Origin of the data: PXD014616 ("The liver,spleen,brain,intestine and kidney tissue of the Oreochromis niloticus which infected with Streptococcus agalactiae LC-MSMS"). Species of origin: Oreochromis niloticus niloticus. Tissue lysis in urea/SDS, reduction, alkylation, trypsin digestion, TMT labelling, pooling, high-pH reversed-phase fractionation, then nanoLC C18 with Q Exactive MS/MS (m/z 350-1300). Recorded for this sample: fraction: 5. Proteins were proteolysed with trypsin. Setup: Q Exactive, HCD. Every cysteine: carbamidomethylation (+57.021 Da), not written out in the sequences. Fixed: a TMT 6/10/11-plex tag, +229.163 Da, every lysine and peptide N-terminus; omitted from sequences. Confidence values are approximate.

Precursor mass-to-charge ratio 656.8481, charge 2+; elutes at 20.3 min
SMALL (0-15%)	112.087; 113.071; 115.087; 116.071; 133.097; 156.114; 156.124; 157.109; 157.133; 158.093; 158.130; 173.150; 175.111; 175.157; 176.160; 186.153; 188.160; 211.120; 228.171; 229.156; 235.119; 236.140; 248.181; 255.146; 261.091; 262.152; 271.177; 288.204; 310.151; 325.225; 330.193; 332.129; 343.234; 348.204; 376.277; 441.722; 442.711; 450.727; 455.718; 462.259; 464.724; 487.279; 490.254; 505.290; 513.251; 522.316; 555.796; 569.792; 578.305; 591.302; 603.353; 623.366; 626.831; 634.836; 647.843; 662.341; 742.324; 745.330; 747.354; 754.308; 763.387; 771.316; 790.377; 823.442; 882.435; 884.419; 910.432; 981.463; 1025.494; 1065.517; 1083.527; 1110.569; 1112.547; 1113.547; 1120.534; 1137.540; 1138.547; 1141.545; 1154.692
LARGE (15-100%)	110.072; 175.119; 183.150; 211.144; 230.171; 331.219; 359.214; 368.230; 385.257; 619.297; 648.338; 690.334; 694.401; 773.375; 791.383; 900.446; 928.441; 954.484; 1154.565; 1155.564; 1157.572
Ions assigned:
- y1, 175.119
- y2, 288.204
- y3, 385.257
- y4, 522.316
- y5, 623.366
- y6, 694.401
- y7, 823.442
- y8, 954.484
- b1, 359.214
- b2, 490.254
- b3, 619.297
- b4, 690.334
- b5, 791.383
- b6, 928.441
- b6^2, 464.724
- b7, 1025.494
- b7^2, 513.251
- b8^2, 569.792
- y1-H2O, 157.109
- y1-NH3, 158.093
- y2-NH3, 271.177
- y3-NH3, 368.230
- y4-NH3, 505.290
- b5-H2O, 773.375
- b6-H2O, 910.432
- b6-H2O^2, 455.718
- a1, 331.219
- a2, 462.259
- a3, 591.302
- a4, 662.341
- a5, 763.387
- a6, 900.446
- p-H2O^2, 647.843
- p-NH3^2, 648.338
- internal PI-CO, 183.150
- internal PI, 211.144
- internal HP, 235.119
- internal ME, 261.091
- internal ATH, 310.151
- internal MEA, 332.129
- internal HPI, 348.204
- imm H, 110.072
- imm R-NH3, 112.087
- whole tag, 230.171
Possible peptides:
1. EMEATHPIR (99%)
Elemental formula: C53[13C]4H94N15[15N]O17S
Precursor mass error: +0.6 ppm
Explained intensity: 73%
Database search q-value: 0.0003
Protein: 14-3-3 protein beta/alpha-A (LOC100689836, I3J3G0)
Taxon: Oreochromis niloticus
Neutral mass: 1311.682 Da